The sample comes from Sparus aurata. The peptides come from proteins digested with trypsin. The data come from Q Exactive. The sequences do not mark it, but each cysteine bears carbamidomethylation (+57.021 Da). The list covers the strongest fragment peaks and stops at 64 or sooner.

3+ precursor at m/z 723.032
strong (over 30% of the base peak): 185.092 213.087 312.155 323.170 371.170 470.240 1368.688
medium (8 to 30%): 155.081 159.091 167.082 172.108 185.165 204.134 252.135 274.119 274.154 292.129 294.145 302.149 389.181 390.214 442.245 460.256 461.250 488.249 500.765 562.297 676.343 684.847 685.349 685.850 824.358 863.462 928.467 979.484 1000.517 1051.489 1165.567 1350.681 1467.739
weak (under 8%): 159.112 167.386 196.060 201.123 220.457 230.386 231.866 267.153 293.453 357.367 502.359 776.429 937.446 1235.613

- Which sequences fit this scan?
  DPVPGFSVPAAEHSTITAWGK (prob. 99%)

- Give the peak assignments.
  155.081 = PG internal | 159.091 = Imm-W | 185.092 = a2 | 204.134 = y2 | 213.087 = b2 | 274.119 = GFS-H2O internal | 292.129 = GFS internal | 294.145 = b3-H2O | 302.149 = PGF internal | 312.155 = b3 | 389.181 = PGFS internal | 390.214 = y3 | 461.250 = y4 | 488.249 = PGFSV internal | 500.765 = y9^2 | 562.297 = y5 | 684.847 = y13^2 | 685.349 = y13^2 iso1 | 685.850 = y13^2 iso2 | 776.429 = y7 | 863.462 = y8 | 928.467 = y18^2 | 1000.517 = y9 | 1350.681 = y13-H2O | 1368.688 = y13

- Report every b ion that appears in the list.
  b2 and b3.